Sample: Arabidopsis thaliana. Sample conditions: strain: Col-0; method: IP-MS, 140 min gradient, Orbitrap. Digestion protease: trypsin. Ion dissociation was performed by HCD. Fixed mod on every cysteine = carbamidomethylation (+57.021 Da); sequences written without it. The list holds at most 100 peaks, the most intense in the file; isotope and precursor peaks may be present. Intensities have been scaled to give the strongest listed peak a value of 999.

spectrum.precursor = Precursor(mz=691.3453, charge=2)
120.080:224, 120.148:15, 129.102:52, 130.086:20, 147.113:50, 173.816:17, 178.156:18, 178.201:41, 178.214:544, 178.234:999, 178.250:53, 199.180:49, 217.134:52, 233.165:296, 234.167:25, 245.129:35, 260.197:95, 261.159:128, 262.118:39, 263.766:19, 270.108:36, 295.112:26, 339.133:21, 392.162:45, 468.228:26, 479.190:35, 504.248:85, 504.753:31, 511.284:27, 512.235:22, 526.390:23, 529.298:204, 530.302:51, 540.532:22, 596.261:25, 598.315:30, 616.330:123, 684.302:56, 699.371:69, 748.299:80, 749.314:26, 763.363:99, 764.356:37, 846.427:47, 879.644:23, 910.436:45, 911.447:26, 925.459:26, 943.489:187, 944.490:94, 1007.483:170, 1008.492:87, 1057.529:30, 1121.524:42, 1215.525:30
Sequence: LFNPFM(ox)SPGDLK
Reliability: 0.99
Mods: oxidation on M6
Mass error: +0.9 ppm
Bond coverage: 8 of 11
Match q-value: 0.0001
Measured neutral mass: 1380.676 Da
Stretches of unproven order: L1-F2, P8-D10
Peaks accounted for: 233.165: a2, 120.080: imm. F, 529.298: y5, 943.489: y9-CH4SO, 261.159: b2, 616.330: y6, 763.363: y7, 260.197: y2, 944.490: y9-CH4SO iso1, 504.248: y9^2, 699.371: y7-CH4SO, 129.102: y1-H2O, 530.302: y5 iso1, 147.113: y1, 910.436: y8, 392.162: int(PFM(ox)), 1121.524: y10, 270.108: int(PGD), 504.753: y9^2 iso1, 1057.529: y10-CH4SO, 598.315: y6-H2O, 511.284: y5-H2O, 911.447: y8 iso1, 234.167: a2 iso1, 130.086: y1-NH3